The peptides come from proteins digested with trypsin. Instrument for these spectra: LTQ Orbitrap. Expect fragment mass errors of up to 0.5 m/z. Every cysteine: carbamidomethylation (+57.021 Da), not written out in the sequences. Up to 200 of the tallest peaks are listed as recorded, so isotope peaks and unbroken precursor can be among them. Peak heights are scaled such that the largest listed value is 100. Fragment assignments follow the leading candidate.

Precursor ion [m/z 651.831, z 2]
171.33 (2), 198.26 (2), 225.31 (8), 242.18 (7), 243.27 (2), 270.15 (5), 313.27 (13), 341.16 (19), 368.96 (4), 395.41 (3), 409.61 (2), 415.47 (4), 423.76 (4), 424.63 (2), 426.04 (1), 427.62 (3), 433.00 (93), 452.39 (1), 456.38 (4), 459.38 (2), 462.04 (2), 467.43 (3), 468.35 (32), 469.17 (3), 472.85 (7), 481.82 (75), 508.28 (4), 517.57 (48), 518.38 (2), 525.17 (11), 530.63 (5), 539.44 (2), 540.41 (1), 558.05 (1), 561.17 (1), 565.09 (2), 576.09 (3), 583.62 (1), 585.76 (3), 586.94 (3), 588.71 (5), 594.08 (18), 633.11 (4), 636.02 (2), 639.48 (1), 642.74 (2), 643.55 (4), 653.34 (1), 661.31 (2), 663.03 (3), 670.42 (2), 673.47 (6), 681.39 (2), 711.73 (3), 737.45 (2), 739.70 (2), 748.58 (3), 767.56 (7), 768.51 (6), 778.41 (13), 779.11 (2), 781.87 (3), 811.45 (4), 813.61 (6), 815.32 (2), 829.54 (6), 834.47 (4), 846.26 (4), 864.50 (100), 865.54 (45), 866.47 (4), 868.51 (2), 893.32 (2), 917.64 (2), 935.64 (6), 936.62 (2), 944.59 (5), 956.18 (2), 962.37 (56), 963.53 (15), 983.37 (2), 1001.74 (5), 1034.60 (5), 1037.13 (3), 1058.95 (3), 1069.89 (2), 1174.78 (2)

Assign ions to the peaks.
y5 525.17, y6 681.39, y9 962.37, y9++ 481.82, b3 270.15, b4 341.16, b8 778.41, y7-H3PO4 670.42, y9-H3PO4 864.50, y10-H3PO4++ 468.35, y11-H3PO4 1034.60, a3 242.18, a4 313.27, y8++ or y9-H3PO4++ 433.00, y10++ or y11-H3PO4++ 517.57, y9-H3PO4 13C 865.54, y9 13C 963.53

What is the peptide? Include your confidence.
  VAVAPPSRPGS(+79.97)GK, confident, 99%

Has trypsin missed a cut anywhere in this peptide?
Zero missed sites.